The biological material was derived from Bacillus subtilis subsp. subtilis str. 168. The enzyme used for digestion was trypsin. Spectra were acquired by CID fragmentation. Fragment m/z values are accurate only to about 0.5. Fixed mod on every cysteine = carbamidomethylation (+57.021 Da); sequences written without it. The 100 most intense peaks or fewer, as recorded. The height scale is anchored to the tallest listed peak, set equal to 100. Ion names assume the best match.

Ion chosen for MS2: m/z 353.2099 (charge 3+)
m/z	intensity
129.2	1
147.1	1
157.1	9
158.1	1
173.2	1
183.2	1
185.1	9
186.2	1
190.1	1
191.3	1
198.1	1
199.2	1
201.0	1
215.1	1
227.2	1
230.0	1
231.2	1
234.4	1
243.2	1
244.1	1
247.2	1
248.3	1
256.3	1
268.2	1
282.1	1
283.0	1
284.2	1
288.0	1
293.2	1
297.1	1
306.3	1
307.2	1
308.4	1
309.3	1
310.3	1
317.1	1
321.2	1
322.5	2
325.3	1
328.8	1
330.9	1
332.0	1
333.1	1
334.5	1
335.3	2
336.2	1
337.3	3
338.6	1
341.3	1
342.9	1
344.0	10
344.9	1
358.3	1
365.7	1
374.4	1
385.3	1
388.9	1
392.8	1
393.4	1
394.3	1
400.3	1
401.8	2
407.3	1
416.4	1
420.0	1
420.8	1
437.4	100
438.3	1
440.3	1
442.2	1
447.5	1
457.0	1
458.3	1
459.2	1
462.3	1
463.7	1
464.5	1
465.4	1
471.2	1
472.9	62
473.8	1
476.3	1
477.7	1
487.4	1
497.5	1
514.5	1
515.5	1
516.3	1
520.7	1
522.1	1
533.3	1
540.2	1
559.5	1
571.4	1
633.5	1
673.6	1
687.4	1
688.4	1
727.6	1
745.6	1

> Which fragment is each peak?
y7++ 437.4; y8++ 472.9; b2+ 185.1; a2+ 157.1; y5++ 337.3

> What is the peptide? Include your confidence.
LAAEWLRAK [0.99]